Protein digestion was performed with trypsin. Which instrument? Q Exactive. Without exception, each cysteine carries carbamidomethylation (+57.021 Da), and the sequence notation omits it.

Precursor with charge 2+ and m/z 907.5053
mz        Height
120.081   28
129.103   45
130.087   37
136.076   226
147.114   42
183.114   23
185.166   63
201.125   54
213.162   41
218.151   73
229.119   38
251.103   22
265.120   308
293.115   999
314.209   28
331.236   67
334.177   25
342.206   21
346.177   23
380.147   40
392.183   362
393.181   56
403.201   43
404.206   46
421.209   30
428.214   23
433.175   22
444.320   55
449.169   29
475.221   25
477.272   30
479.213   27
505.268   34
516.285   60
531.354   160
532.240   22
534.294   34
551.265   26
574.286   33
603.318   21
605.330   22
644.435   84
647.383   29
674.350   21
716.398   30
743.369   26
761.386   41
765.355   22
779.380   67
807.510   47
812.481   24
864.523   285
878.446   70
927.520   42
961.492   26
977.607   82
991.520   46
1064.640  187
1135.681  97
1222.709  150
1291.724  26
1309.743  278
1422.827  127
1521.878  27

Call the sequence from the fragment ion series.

For precursor m/z 907.5053 and charge 2+: neutral mass 1812.996 Da.

y ladder as read from the C-terminus, with water plus a proton (19.018) as the base:
y1 147.114: +128.096 = K
y2 218.151: +71.037 = A
y3 331.236: +113.085 = L/I
y4 444.320: +113.084 = L/I
y5 531.354: +87.034 = S
y6 644.435: +113.081 = L/I
y8 864.523: +220.088 = a gap (could be G + Y, in either order)
y9 977.607: +113.084 = L/I
y10 1064.640: +87.033 = S
y11 1135.681: +71.041 = A
y12 1222.709: +87.028 = S
y13 1309.743: +87.034 = S
y14 1422.827: +113.084 = L/I
What is left from the last y ion to MH+: 391.18 = an open gap

b ladder, starting at 1.007 for a proton, read from the N-terminus:
b2 293.115: +292.108 = a gap (could be E + Y, in either order)
b3 392.183: +99.068 = V
b4 505.268: +113.085 = L/I

Sequence with mass gaps: [292.108 Da]VLSSASL[220.088 Da]LSLLAK. Any L could be I.

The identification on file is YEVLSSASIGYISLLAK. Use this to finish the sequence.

292.108 = YE (calculated 292.106)
220.088 = GY (calculated 220.085)
Total: 1812.987 Da calculated, 1812.996 Da from the precursor.

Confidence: confident
Fragment annotation: 147.114 is y1 +K; 218.151 is y2 +A; 331.236 is y3 +L; 444.320 is y4 +L; 531.354 is y5 +S; 644.435 is y6 +I; 864.523 is y8 +GY; 977.607 is y9 +I; 1064.640 is y10 +S; 1135.681 is y11 +A; 1222.709 is y12 +S; 1309.743 is y13 +S; 1422.827 is y14 +L; 293.115 is b2 +YE; 392.183 is b3 +V; 505.268 is b4 +L; 129.103 is y1-H2O; 130.087 is y1-NH3; 201.125 is y2-NH3; 314.209 is y3-NH3; 1291.724 is y13-H2O; 574.286 is b5-H2O; 265.120 is a2; 477.272 is a4; 185.166 is VL-CO internal; 213.162 is VL internal; 229.119 is EV internal; 334.177 is IGY internal; 342.206 is EVL internal; 421.209 is SIGY internal; 136.076 is immonium Y